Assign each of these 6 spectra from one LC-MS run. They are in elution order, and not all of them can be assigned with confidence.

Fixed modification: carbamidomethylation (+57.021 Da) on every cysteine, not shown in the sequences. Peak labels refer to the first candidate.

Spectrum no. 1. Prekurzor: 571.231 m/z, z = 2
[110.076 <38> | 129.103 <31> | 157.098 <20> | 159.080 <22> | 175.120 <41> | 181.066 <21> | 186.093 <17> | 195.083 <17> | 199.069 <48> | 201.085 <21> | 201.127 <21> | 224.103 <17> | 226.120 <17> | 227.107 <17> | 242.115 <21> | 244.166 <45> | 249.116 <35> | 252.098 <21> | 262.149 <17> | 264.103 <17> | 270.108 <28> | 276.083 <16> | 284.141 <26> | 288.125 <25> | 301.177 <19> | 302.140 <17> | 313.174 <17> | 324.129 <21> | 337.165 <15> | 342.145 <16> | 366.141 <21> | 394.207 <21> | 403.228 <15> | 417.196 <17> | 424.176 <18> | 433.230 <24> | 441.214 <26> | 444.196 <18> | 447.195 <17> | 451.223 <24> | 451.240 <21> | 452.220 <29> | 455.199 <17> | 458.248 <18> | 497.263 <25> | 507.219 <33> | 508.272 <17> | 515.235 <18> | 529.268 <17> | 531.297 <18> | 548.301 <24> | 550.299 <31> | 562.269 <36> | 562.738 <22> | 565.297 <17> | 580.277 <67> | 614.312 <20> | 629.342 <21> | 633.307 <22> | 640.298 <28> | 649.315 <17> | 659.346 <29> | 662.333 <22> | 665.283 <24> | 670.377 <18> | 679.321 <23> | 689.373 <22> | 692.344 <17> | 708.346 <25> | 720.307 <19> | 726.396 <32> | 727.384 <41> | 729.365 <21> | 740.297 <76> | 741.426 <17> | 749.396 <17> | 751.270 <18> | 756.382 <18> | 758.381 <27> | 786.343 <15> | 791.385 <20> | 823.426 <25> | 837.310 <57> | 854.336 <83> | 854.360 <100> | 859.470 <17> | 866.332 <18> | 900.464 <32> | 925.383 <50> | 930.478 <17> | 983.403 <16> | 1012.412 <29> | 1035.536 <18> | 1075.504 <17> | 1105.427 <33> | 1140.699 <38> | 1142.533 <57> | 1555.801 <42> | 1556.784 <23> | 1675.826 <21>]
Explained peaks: 175.120 (y1+); 451.223 (y3+); 580.277 (y4+); 740.297 (y5+); 854.336 (y6+); 925.383 (y7+); 1012.412 (y8+); 562.269 (y4-H2O+); 837.310 (y6-NH3+); 199.069 (b2-H2O+); 270.108 (b3-H2O+)
Sequences that fit:
1. (+42.01)-SSANCEFER, probability 0.99
Measured neutral mass: 1140.447 Da

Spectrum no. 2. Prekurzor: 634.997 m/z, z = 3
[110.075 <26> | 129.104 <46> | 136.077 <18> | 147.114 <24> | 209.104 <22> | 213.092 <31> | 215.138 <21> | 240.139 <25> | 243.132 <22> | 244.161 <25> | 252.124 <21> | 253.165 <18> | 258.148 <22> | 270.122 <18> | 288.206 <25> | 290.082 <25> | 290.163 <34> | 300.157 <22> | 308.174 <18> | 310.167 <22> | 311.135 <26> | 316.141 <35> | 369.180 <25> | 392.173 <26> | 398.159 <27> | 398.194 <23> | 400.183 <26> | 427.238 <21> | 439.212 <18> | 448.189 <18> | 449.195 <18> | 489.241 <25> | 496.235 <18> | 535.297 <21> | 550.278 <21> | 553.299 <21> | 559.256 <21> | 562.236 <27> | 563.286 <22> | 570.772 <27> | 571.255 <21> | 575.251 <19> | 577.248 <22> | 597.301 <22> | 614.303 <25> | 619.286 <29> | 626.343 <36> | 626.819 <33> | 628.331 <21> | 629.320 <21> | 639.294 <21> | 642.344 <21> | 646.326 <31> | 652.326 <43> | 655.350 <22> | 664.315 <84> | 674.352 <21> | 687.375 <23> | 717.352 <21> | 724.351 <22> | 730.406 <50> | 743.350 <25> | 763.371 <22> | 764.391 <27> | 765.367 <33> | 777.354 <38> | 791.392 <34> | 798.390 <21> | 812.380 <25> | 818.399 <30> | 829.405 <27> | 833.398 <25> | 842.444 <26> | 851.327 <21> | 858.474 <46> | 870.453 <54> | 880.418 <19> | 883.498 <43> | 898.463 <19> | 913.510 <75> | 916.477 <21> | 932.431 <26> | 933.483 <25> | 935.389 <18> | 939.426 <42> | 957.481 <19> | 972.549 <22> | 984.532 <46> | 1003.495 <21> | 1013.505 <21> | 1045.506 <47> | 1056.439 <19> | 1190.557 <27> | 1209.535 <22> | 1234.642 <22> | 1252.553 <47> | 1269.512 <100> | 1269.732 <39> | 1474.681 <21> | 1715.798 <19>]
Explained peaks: 147.114 (y1+); 730.406 (y7+); 858.474 (y8+); 209.104 (b2+); 308.174 (b3+); 550.278 (b5+); 664.315 (b6+); 818.399 (b8+); 932.431 (b9+); 1045.506 (b10+); 129.104 (y1-H2O+); 642.344 (y6-NH3+); 290.163 (b3-H2O+); 743.350 (b7-H2O+); 614.303 (b12-NH3++); 629.320 (prec-NH3+++)
Sequences that fit:
1. HAVQNNPGNLQAQAAEIK, probability 0.95
Measured neutral mass: 1901.969 Da

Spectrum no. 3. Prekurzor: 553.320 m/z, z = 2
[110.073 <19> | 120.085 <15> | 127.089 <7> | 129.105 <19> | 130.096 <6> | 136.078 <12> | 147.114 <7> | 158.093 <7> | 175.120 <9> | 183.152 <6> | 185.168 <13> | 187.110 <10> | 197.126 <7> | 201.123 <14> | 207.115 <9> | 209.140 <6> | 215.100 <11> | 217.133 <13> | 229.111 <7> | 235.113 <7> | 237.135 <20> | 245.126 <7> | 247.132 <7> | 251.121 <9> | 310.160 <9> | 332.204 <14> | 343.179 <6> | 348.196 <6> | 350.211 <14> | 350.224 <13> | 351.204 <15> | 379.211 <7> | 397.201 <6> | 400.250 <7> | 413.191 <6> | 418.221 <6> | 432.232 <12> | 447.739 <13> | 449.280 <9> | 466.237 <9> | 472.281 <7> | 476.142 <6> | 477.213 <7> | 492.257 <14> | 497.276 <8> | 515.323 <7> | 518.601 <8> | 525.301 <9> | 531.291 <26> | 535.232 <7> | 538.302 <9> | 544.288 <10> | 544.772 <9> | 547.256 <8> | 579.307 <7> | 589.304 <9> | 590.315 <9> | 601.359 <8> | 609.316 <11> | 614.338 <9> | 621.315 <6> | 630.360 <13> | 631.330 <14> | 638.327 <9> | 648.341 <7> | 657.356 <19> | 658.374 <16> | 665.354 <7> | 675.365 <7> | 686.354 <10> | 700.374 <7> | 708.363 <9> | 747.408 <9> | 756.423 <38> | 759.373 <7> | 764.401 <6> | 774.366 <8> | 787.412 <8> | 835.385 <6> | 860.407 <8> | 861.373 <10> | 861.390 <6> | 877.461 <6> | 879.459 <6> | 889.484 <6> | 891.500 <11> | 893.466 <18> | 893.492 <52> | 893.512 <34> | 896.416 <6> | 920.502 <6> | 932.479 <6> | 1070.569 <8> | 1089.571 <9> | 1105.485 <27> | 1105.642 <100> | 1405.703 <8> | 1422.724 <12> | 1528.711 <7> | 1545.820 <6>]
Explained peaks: 147.114 (y1+); 397.201 (y3+); 657.356 (y5+); 756.423 (y6+); 893.492 (y7+); 350.224 (b3+); 449.280 (b4+); 332.204 (b3-H2O+); 185.168 (a2+); 110.073 (imm(H)); 136.078 (imm(Y))
Sequences that fit:
1. IVHVIFSYK, probability 0.50
2. another sequence or form, probability 0.50
Measured neutral mass: 1104.625 Da

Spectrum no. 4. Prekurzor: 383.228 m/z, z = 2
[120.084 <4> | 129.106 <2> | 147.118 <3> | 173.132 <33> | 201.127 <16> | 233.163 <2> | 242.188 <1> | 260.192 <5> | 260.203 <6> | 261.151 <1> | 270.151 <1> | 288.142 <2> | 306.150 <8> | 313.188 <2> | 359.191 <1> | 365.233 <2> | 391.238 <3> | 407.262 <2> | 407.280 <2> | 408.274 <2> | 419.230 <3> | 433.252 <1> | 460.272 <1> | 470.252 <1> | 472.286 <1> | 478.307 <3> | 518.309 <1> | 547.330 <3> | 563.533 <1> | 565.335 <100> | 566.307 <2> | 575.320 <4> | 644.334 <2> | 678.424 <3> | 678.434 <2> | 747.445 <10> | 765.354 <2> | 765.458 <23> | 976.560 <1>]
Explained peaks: 260.192 (y2+); 407.262 (y3+); 478.307 (y4+); 565.335 (y5+); 678.424 (y6+); 201.127 (b2+); 359.191 (b4+); 242.188 (y2-H2O+); 547.330 (y5-H2O+); 173.132 (a2+); 419.230 (int. LSAF)
Sequences that fit:
1. SLSAFLK, probability 0.85
2. another sequence or form, probability 0.15
Measured neutral mass: 764.441 Da

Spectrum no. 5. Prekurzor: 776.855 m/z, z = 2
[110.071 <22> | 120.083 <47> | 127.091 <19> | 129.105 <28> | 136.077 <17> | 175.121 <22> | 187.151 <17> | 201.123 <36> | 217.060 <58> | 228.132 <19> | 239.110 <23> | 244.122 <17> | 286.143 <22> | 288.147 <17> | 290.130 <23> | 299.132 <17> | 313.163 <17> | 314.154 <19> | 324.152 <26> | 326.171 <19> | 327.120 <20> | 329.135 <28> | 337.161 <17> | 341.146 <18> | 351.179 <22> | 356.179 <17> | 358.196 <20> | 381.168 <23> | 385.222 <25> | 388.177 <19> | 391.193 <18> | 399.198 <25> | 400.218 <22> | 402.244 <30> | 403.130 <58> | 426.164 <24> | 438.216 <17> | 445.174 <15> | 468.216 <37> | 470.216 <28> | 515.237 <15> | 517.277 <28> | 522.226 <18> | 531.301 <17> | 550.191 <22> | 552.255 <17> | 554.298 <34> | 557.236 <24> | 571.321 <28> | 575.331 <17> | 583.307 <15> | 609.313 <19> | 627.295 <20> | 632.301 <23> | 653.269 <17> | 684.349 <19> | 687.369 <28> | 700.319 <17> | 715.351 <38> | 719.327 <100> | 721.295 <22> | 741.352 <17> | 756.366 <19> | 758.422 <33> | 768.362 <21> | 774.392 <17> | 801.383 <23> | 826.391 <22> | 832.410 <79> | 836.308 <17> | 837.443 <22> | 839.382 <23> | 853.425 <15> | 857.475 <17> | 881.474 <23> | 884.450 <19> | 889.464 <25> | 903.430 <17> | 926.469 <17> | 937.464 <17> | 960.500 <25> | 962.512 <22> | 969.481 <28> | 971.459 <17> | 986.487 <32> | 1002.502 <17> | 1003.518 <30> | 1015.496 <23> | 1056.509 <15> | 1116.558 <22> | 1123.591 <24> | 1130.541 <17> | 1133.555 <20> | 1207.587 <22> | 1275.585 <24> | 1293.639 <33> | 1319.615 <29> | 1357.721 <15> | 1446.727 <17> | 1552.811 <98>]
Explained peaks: none made
Sequences that fit: not identified
Measured neutral mass: 1551.695 Da

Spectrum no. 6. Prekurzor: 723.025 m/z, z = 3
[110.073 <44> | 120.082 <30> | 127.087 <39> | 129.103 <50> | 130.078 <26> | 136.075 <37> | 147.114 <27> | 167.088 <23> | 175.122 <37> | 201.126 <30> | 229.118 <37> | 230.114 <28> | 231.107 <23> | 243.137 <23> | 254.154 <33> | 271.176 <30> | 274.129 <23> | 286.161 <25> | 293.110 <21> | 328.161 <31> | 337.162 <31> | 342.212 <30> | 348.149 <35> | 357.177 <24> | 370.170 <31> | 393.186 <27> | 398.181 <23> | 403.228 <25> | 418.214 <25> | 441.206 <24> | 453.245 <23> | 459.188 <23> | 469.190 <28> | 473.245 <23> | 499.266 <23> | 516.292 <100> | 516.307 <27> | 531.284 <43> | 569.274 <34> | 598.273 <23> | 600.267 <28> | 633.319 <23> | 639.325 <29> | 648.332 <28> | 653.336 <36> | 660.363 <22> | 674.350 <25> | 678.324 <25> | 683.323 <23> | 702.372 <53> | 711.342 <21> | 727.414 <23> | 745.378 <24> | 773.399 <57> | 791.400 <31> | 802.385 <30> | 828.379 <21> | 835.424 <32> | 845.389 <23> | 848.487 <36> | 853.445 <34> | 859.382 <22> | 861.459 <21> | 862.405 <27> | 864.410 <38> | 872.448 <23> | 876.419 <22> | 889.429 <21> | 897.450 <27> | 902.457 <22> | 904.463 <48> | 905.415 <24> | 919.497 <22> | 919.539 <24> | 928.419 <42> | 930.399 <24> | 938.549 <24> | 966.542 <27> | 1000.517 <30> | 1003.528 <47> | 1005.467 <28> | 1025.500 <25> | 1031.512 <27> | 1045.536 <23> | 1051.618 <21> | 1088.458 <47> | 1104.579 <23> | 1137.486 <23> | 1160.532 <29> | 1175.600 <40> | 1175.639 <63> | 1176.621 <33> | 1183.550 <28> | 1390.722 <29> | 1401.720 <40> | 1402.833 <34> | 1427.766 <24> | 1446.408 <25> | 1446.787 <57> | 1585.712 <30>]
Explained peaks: 175.122 (y1+); 403.228 (y3+); 531.284 (y4+); 678.324 (y5+); 928.419 (y7+); 1088.458 (y8+); 653.336 (b6+); 853.445 (b8+); 966.542 (b9+); 745.378 (b13++); 1025.500 (y17-H2O++); 938.549 (a9+); 136.075 (imm(Y))
Sequences that fit:
1. VRPGQDVTLLCYSM(+15.99)QLDR, probability 0.90
Measured neutral mass: 2166.053 Da

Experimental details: The sample was sourced from Taenia hydatigena. The digestion used trypsin. Mass spectrometer used: TripleTOF 5600.